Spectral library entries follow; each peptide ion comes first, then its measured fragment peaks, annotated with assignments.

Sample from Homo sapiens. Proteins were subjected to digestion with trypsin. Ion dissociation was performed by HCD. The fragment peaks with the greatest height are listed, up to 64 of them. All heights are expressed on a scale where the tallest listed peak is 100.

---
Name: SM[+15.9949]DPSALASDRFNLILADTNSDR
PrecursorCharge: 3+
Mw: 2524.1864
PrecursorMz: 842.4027
m_z: [120.081, 129.102, 136.039, 136.075, 137.047, 143.081, 153.066, 154.049, 169.132, 171.076, 173.128, 175.118, 193.097, 200.037, 214.118, 235.073, 238.119, 256.128, 263.069, 286.102, 332.088, 336.117, 350.101, 436.310, 491.219, 586.802, 592.266, 605.227, 620.296, 636.301, 654.305, 707.290, 718.306, 735.372, 751.360, 761.345, 767.902, 778.327, 804.397, 825.488, 866.440, 868.929, 891.412, 904.447, 960.990, 990.497, 996.511, 997.488, 1004.497, 1038.488, 1040.026, 1055.488, 1059.518, 1079.544, 1088.551, 1109.517, 1125.538, 1137.546, 1144.591, 1146.072, 1172.599, 1197.518, 1217.625, 1584.836]
relInt: [8, 3, 8, 10, 3, 3, 2, 24, 4, 11, 2, 29, 3, 9, 4, 20, 3, 3, 3, 18, 4, 4, 21, 3, 2, 3, 49, 3, 3, 4, 2, 15, 4, 3, 2, 4, 25, 31, 8, 4, 2, 8, 38, 23, 24, 3, 11, 4, 15, 3, 14, 3, 6, 10, 100, 8, 3, 8, 3, 22, 8, 4, 3, 13]
ann: ["imm(F)", null, null, null, null, null, null, null, null, "b(2)-CH4SO", null, "y(1)", null, null, null, "b(2)", "int PSA-H2O", "int PSA", "int M[+15.9949]D", "b(3)-CH4SO", "b(3)-H2O", null, "b(3)", null, "y(4)", null, "y(5)", "b(6)", null, null, "b(7)-CH4SO", "y(6)", "b(7)", null, null, "b(14) 2+", "y(13) 2+", "y(7)", null, null, null, "y(15) 2+", "y(8)", "y(16) 2+", "y(17) 2+", null, "y(18) 2+", null, "y(9)", null, "y(19) 2+", null, null, "y(20)-H2O 2+", "y(20) 2+", "b(21)-H2O 2+", null, "y(21)-NH3 2+", null, "y(21) 2+", null, null, null, null]
Certainty: confident